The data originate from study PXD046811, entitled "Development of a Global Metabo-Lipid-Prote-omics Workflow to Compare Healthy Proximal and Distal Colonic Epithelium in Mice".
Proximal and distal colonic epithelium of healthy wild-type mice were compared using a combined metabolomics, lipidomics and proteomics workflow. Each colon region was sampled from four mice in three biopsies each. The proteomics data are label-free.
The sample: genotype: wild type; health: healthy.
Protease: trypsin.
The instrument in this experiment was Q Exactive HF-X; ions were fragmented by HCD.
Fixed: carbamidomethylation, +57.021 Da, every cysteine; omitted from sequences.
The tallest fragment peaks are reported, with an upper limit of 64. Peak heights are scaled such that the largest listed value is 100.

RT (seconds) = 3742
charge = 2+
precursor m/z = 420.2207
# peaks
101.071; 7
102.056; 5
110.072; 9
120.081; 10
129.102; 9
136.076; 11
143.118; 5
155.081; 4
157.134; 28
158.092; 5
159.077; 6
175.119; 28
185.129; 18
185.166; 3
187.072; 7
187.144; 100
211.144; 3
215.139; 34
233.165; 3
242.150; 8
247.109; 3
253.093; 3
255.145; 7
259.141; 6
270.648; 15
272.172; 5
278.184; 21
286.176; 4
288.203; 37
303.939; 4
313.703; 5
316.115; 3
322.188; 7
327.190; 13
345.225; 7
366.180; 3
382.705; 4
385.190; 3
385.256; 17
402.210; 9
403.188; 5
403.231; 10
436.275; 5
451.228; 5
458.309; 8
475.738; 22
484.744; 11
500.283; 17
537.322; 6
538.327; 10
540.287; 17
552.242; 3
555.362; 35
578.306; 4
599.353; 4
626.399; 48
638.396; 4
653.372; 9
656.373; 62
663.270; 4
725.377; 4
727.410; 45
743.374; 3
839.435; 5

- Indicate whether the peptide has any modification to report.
  No, none.

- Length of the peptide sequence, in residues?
  The peptide is 7 residues long.

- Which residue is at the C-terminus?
  Arginine, R.

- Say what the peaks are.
  288.203 y2 | 175.119 y1 | 540.287 y4 | 270.648 y4^2 | 327.190 y5^2 | 403.231 y3 | 653.372 y5 | 110.072 imm. H | 187.072 b2 | 159.077 a2 | 102.056 imm. E | 839.435 precursor | 158.092 y1-NH3 | 382.705 y6-H2O^2 | 552.242 b5

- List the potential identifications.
  GELHDLR
Match probability: 99%

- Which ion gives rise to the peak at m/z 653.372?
  m/z 653.372 is labelled y5, which refers to the last 5 residues (LHDLR), charge 1+.

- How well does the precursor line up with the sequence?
  By calculation the m/z is 420.2221, which means an error of -3.4 ppm.

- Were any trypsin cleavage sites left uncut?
  None present.

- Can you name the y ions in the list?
  y1, y2, y3, y4 and y5.